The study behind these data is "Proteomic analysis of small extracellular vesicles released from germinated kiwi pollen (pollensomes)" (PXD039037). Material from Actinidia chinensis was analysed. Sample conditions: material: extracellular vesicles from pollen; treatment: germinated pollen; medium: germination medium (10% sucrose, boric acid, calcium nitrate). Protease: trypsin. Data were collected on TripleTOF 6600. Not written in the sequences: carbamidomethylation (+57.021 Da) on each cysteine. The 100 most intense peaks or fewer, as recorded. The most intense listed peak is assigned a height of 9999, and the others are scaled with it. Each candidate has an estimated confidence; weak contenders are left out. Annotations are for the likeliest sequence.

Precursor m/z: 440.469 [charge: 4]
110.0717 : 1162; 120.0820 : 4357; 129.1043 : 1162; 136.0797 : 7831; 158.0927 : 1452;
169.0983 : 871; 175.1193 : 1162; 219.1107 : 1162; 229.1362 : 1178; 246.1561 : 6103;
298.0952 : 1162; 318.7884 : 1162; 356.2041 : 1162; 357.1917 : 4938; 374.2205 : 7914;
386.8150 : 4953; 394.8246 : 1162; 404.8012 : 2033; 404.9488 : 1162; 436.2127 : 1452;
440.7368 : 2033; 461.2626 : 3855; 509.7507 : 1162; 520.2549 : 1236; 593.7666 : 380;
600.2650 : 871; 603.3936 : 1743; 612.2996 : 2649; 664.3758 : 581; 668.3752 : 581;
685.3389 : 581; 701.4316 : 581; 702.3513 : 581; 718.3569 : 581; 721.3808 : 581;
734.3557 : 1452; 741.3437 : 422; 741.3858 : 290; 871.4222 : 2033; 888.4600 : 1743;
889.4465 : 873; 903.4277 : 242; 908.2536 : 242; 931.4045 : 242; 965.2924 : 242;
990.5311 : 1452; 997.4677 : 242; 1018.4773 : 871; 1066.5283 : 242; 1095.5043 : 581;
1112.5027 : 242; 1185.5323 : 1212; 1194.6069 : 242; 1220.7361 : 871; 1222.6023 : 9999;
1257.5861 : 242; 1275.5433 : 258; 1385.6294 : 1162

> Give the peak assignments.
y1 +R = 175.12, y2 +A = 246.16, y3 +Q = 374.22, y9 = 1185.53, y11(2+) +AI = 685.34, b6 = 734.36, b7 +H = 871.42, b7(2+) = 436.21, b8 +F = 1018.48, b8(2+) = 509.75, b10 +FG = 1222.60, b11 +Y = 1385.63, y1-NH3 = 158.09, y3-H2O = 356.20, y3-NH3 = 357.19, y4-NH3 = 520.25, internal-CH = 298.10, imm H = 110.07, imm F = 120.08

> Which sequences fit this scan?
KFNAICHFFGYQAR [confident]

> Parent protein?
Pyrophosphate--fructose 6-phosphate 1-phosphotransferase subunit alpha (PFP-ALPHA, A0A2R6RM90), residues 420 to 433.

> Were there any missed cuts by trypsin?
1 in total, after K1.

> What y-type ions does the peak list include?
y1, y2, y3, y9 and y11.